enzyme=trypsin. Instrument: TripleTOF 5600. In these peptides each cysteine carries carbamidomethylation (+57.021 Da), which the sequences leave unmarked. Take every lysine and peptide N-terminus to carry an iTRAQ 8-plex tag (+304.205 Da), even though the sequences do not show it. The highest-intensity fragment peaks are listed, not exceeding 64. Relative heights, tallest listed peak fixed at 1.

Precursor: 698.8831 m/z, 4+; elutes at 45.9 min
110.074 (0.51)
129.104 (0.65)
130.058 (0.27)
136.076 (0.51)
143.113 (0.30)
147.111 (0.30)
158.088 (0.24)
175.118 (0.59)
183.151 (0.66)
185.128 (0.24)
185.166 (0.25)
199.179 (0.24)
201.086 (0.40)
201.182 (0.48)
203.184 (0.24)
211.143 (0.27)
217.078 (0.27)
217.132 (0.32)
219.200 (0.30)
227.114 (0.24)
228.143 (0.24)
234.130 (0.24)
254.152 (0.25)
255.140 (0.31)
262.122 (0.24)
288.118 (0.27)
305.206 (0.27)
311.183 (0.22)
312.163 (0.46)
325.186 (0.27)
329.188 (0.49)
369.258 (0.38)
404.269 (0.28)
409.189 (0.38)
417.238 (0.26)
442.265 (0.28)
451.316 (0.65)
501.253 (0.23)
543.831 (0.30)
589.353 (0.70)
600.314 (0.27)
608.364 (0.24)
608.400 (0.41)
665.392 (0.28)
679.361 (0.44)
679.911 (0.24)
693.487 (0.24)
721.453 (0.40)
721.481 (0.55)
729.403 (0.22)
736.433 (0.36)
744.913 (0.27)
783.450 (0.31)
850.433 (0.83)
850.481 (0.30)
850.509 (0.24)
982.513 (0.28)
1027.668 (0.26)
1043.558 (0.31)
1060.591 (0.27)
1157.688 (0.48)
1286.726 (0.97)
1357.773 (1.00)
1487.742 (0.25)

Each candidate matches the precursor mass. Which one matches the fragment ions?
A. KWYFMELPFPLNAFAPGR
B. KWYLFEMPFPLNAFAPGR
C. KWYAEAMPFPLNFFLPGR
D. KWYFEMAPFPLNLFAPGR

C, peptide KWYAEAMPFPLNFFLPGR. Matches (b and y ions) = 4 for A, 4 for B, 10 for C and 4 for D.

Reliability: 0.99
Fragment annotation: imm Y at 136.076, y1+ at 175.118, y3-H2O+ at 311.183, y3-NH3+ at 312.163, internal PLN at 325.186, y3+ at 329.188, b1++ at 369.258, internal NFF at 409.189, b3++ at 543.831, y5+ at 589.353, b7++ at 744.913, y9-NH3+ at 1043.558, y9+ at 1060.591, b4+ at 1157.688, b5+ at 1286.726, b6+ at 1357.773